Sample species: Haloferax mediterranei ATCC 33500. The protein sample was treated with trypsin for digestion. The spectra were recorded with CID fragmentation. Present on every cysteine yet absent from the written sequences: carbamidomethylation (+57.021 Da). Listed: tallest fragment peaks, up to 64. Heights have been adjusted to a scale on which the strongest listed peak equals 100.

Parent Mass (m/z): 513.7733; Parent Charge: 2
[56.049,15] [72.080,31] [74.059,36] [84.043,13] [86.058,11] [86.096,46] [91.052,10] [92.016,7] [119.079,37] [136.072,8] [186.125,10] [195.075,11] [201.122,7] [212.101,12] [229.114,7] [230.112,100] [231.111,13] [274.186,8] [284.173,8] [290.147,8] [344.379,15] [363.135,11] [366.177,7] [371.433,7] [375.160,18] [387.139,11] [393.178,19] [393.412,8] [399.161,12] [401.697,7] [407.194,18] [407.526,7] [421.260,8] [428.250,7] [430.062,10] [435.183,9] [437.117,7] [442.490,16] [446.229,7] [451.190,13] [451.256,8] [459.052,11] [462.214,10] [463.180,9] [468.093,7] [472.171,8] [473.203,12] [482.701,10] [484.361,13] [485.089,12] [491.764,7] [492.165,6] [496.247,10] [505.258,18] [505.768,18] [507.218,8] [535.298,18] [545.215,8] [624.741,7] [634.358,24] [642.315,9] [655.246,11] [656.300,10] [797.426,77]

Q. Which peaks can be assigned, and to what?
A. y3 (421.260), y4 (535.298), y5 (634.358), y6 (797.426), b2 (230.112), b3 (393.178), b2-H2O (212.101), b3-H2O (375.160), a1 (74.059), prec-NH3++ (505.258), V immonium (72.080), Q-NH3 immonium (84.043)

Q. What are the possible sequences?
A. TQYVNVFR
Reliability: 95%

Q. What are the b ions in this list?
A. b2 and b3.

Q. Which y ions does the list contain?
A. y3, y4, y5 and y6.

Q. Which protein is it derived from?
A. succinate dehydrogenase (sdhA, I3R8D5), residues 494 to 501.